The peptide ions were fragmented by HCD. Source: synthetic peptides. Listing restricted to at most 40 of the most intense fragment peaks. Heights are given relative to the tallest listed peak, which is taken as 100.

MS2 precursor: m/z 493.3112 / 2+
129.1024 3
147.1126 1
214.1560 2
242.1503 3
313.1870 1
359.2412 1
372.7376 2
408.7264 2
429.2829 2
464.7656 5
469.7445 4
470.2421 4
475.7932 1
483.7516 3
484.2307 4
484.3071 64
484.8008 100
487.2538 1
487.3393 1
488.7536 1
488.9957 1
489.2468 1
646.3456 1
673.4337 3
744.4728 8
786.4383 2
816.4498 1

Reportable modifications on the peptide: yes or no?
No, none to report.

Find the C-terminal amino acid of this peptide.
Arginine (R).

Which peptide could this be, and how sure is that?
QLASVKALR
Estimated confidence: very strong

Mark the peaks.
parent-NH3²⁺ 484.8008, parent-H2O²⁺ 484.3071, y(7) 744.4728, b(2) 242.1503, y(6) 673.4337, a(2) 214.1560, y(7)²⁺ 372.7376, y(8)²⁺ 429.2829, y(4) 487.3393, b(3) 313.1870, y(3) 359.2412

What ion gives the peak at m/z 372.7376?
The peak at m/z 372.7376 is y(7)²⁺: the last 7 residues (ASVKALR), charge 2+.

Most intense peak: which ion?
Ion: parent-NH3²⁺. m/z: 484.8008. Corresponds to the whole peptide after loss of ammonia.